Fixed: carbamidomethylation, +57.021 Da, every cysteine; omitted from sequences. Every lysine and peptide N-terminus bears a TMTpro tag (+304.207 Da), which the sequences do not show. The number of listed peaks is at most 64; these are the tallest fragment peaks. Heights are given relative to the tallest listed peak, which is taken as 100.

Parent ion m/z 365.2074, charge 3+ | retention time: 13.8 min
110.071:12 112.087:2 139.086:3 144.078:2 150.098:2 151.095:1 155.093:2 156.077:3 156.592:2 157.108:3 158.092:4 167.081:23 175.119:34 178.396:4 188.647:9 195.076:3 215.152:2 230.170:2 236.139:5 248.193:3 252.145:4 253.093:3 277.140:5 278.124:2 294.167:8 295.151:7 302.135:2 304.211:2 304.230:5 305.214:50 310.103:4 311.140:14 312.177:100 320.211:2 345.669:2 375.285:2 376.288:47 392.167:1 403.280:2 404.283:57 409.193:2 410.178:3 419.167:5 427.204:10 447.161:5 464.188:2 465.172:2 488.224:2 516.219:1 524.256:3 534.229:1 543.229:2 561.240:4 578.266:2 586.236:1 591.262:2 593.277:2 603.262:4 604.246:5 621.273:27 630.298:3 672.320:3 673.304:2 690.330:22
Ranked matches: {"VPS(-18.01)PDHR": "probable, 90%"}
Formula: C42[13C]7H77N13[15N]2O13
Calculated mass: 1092.6001 Da
Share of listed intensity explained: 74%
Bonds covered: 6 of 6
Precursor neutral mass: 1092.600 Da
Order not fixed by the main ion series: none
Peaks accounted for:
110.071 imm. H
112.087 imm. R-NH3
139.086 internal PS(-18.01)-CO
156.592 y2++
157.108 y1-H2O
158.092 y1-NH3
167.081 internal PS(-18.01)
175.119 y1
253.093 internal DH
294.167 y2-H2O
295.151 y2-NH3
305.214 whole tag
312.177 y2
345.669 y6++
376.288 a1
404.283 b1
409.193 y3-H2O
410.178 y3-NH3
419.167 internal S(-18.01)PDH
427.204 y3
516.219 internal PS(-18.01)PDH
524.256 y4
593.277 y5
672.320 y6-H2O
673.304 y6-NH3
690.330 y6

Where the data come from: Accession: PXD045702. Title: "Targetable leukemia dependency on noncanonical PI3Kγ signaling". Species: Homo sapiens. Conditions of this sample: extract: phosphopeptide enrichment (Fe-NTA). Digestion enzyme: trypsin. Spectra from Orbitrap Fusion Lumos, fragmentation method HCD.